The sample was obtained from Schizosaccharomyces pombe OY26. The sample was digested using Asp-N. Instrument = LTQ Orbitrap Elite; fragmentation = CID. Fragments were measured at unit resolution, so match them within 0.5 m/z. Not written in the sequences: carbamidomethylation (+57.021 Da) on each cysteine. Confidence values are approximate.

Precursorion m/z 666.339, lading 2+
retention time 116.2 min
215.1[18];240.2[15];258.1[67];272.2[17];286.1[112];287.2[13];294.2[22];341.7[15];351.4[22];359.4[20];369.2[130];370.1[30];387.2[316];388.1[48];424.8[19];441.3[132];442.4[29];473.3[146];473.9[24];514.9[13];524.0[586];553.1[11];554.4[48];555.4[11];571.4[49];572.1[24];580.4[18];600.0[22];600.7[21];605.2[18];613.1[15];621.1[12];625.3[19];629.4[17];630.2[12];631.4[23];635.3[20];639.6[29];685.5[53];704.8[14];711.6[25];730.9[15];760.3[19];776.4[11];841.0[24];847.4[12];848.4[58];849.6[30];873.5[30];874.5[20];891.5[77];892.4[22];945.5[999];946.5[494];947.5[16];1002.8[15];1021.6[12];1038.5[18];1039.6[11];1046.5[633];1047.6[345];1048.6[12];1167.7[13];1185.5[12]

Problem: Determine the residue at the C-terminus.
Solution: Lysine [K].

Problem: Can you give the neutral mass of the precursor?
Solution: M = (m/z − 1.00728) × 2 = 1330.663 Da.

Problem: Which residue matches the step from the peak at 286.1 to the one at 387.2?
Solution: Measured gap 101.1 versus residue mass 101.0: a match to threonine (T).

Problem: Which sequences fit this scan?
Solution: DGITPYMIFFK 0.99

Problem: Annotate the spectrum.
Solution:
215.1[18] unassigned;240.2[15] unassigned;258.1[67] a3;272.2[17] unassigned;286.1[112] b3;287.2[13] unassigned;294.2[22] y2;341.7[15] unassigned;351.4[22] unassigned;359.4[20] unassigned;369.2[130] b4-H2O;370.1[30] b4-H2O M+1;387.2[316] b4;388.1[48] b4 M+1;424.8[19] unassigned;441.3[132] y3;442.4[29] y3 M+1;473.3[146] y7(2+);473.9[24] unassigned;514.9[13] unassigned;524.0[586] y8(2+);553.1[11] unassigned;554.4[48] y4;555.4[11] y4 M+1;571.4[49] y9-H2O(2+);572.1[24] unassigned;580.4[18] unassigned;600.0[22] y10-H2O(2+);600.7[21] unassigned;605.2[18] unassigned;613.1[15] unassigned;621.1[12] unassigned;625.3[19] unassigned;629.4[17] unassigned;630.2[12] unassigned;631.4[23] unassigned;635.3[20] unassigned;639.6[29] unassigned;685.5[53] y5;704.8[14] unassigned;711.6[25] unassigned;730.9[15] unassigned;760.3[19] unassigned;776.4[11] unassigned;841.0[24] unassigned;847.4[12] unassigned;848.4[58] y6;849.6[30] y6 M+1;873.5[30] b8-H2O;874.5[20] b8-H2O M+1;891.5[77] b8;892.4[22] b8 M+1;945.5[999] y7;946.5[494] y7 M+1;947.5[16] unassigned;1002.8[15] unassigned;1021.6[12] unassigned;1038.5[18] unassigned;1039.6[11] unassigned;1046.5[633] y8;1047.6[345] y8 M+1;1048.6[12] unassigned;1167.7[13] unassigned;1185.5[12] unassigned

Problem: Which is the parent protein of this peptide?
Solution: Translationally-controlled tumor protein homolog (p23fy, Q10344), residues 150 to 160.

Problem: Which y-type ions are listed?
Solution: y2, y3, y4, y5, y6, y7 and y8.

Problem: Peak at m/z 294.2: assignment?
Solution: For m/z 294.2, the assignment is y2: the last 2 residues (FK), charge 1+.

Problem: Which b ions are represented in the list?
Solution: b3, b4 and b8.